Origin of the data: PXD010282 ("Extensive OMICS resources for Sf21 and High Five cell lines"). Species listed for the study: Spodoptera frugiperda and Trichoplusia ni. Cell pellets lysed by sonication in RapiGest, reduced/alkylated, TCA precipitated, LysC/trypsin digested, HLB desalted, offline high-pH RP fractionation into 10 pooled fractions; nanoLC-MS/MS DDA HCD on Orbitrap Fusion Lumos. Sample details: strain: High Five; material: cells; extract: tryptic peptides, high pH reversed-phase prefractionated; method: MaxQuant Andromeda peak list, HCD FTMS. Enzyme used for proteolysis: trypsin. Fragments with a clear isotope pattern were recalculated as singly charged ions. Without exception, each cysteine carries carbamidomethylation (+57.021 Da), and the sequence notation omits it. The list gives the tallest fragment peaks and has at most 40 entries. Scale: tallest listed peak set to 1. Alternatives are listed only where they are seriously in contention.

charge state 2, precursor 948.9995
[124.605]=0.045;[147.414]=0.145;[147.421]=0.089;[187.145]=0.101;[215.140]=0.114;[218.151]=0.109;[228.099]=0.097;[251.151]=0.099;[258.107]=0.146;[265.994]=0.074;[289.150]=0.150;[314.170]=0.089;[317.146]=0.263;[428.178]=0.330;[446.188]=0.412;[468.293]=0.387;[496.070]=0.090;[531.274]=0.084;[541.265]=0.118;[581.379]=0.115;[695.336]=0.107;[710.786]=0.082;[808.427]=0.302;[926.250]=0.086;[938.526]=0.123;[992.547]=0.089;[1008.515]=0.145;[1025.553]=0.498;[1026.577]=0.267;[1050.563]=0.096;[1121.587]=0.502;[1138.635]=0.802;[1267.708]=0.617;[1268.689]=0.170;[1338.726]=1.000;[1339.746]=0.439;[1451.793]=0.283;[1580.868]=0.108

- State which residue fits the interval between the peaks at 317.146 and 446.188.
  The spacing comes out at 129.042. That corresponds to glutamate (E), residue mass 129.043.

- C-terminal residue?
  Lysine, symbol K.

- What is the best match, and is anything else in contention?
  1) TSGAEIAELSEEVIHIAK - very high, 99%

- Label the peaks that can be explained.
  y2 +AK = 218.15, y4 +HI = 468.29, y5 +I = 581.38, y8 +EEV = 938.53, y9 +S = 1025.55, y10 +L = 1138.64, y11 +E = 1267.71, y12 +A = 1338.73, y13 +I = 1451.79, y14 +E = 1580.87, b4 = 317.15, b5 +E = 446.19, b3-H2O = 228.10, b5-H2O = 428.18, b6-H2O = 541.27, a4 = 289.15, internal IH = 251.15, internal GAE = 258.11, internal AEI = 314.17